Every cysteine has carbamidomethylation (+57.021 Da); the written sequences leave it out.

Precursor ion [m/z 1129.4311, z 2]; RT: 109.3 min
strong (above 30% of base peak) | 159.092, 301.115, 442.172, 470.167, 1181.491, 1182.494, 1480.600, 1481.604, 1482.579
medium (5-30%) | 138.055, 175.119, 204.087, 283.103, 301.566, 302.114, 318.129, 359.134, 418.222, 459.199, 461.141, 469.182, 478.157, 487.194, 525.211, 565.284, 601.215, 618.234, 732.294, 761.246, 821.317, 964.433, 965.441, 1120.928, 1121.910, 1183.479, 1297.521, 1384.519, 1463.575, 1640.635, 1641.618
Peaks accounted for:
175.119	y1 +R
418.222	y3 +GW
565.284	y4 +F
964.433	y8
1181.491	y10 +GC
1480.600	y13 +P[+15.9949]AD
1640.635	y14 +C
301.115	b3 +QGD
487.194	b4 +W
618.234	b5 +M
1463.575	y13-NH3
732.294	y13-NH3^2
283.103	b3-H2O
469.182	b4-H2O
470.167	b4-NH3
601.215	b5-NH3
761.246	b6-NH3
459.199	a4
1120.928	precursor-NH3^2
302.114	DW internal
318.129	WM internal
359.134	GDW internal
478.157	WMC internal
159.092	imm W
965.441	y8 M+1
1182.494	y10 M+1
Proposed peptide: QGDWMCP[+15.9949]ADGCGNNNFGWR (confidence 0.99)
Mods: oxidation on P7; Elemental formula: C93H128N30O31S3; Precursor error: -2.1 ppm; Backbone bonds with an ion: 9 of 18; Precursor neutral mass: 2256.848 Da; Order not shown by the fragments: Q1-D3, P7-D9, G10-C11, G12-N15, G17-W18

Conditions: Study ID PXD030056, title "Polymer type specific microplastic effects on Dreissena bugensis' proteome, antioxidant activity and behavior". Organism(s): Dreissena rostriformis bugensis. Conditions of this sample: material: digestive gland. The proteins were cleaved with trypsin. These spectra were measured on Q Exactive HF-X.